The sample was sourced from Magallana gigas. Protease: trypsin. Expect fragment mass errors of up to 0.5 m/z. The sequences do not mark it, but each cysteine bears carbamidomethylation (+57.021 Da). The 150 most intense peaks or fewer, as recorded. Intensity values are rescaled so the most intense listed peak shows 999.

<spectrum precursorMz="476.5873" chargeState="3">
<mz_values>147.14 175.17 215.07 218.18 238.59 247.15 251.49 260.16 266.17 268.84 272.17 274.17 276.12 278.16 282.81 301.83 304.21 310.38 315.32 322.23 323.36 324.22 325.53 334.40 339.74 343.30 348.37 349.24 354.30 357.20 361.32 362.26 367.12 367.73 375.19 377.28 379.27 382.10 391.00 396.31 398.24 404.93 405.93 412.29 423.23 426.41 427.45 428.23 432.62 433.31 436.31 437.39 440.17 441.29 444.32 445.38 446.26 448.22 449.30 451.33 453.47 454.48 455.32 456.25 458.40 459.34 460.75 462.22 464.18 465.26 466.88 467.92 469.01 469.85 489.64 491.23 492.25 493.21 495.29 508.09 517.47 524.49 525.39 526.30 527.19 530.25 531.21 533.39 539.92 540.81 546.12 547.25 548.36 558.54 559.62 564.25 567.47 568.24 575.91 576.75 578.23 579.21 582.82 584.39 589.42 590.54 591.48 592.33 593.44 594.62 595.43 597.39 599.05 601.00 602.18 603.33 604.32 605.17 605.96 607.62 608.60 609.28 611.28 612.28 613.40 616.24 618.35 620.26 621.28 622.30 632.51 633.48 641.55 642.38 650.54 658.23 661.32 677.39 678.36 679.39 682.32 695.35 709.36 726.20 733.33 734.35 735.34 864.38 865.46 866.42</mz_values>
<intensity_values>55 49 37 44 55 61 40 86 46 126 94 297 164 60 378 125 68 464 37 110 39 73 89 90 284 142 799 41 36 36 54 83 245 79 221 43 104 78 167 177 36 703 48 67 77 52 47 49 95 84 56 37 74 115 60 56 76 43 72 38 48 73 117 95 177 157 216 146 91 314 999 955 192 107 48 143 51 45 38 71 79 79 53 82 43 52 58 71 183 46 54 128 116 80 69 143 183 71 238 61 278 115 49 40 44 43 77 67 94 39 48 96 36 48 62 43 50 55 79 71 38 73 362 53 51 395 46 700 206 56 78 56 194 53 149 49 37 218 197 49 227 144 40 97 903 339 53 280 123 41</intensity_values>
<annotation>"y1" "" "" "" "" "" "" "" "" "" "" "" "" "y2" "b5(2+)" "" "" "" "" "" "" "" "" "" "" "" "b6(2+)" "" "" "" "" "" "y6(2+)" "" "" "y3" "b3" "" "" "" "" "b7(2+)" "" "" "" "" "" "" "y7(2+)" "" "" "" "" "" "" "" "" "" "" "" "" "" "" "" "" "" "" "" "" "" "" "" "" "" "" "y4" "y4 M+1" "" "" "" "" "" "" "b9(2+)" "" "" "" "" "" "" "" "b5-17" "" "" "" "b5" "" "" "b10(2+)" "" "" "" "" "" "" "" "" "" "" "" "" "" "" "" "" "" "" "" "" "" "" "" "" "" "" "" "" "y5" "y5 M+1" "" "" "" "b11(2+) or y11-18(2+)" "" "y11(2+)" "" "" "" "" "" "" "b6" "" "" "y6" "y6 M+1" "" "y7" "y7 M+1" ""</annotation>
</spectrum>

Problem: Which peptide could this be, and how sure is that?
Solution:
  KLHNAMLENVMK, secure, 99%

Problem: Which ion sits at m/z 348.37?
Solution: m/z 348.37 is b6(2+): the first 6 residues (KLHNAM), charge 2+.

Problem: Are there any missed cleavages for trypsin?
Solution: 1: after K1.